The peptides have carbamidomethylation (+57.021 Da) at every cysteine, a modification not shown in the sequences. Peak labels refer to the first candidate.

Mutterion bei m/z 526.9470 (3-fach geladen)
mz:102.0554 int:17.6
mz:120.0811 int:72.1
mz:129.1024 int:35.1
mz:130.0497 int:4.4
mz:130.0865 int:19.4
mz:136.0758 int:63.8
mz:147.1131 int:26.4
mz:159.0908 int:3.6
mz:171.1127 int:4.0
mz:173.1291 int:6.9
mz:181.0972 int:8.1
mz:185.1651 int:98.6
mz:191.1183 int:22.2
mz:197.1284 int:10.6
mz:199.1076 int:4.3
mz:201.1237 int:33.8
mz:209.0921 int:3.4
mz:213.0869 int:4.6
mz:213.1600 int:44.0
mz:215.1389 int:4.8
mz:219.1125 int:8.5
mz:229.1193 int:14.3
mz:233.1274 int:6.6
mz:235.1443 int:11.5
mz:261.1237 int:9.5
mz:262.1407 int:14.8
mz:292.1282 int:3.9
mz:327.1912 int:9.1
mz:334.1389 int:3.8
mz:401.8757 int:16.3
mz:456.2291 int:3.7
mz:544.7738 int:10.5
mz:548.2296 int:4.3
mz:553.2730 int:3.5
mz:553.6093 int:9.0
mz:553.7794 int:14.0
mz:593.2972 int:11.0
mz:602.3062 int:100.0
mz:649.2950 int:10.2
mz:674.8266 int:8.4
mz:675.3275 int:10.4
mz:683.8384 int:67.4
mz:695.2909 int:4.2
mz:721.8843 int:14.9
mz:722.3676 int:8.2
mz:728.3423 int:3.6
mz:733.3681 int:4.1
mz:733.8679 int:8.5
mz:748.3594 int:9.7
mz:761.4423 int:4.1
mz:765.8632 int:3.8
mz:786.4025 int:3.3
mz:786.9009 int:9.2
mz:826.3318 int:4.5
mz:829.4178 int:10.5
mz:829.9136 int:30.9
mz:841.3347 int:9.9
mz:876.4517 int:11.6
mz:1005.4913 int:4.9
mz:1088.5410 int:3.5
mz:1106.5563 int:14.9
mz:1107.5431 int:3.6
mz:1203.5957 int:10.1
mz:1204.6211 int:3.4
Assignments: imm. E at 102.0554, y1-H2O at 129.1024, y1-NH3 at 130.0865, imm. Y at 136.0758, y1 at 147.1131, int. PT-CO at 171.1127, int. PT-H2O at 181.0972, a2 at 185.1651, int. PT at 199.1076, int. LD-CO at 201.1237, b2 at 213.1600, int. LD at 229.1193, int. YP-CO at 233.1274, int. YP at 261.1237, y2 at 262.1407, y10^3+ at 401.8757, y11^3+ at 456.2291, y9-H2O^2+ at 544.7738, y9^2+ at 553.7794, y10-H2O^2+ at 593.2972, y10^2+ at 602.3062, y5 at 649.2950, y11-H2O^2+ at 674.8266, y11-NH3^2+ at 675.3275, y11^2+ at 683.8384, y12^2+ at 733.3681, y6 at 748.3594, y7 at 876.4517, y8 at 1005.4913, y9-H2O at 1088.5410, y9 at 1106.5563, y10 at 1203.5957, b10 at 1204.6211
First choice: IVYPTEKVNCLDK (confident, 99%)
Molecular formula: C70H115N17O22S
Precursor mass error: +4.3 ppm
Intensity explained: 70%
Source protein: LIM and SH3 domain protein 1 (LASP1, Q14847)
Protein's organism: Homo sapiens
Observed mass: 1577.819 Da

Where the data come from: Origin (species): Homo sapiens. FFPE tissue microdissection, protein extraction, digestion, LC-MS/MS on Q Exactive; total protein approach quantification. Experimental condition: material: colorectal tissue, microdissected cells (FFPE); clinical group: normal mucosa. Protein digestion was performed with trypsin. Frag. method: HCD.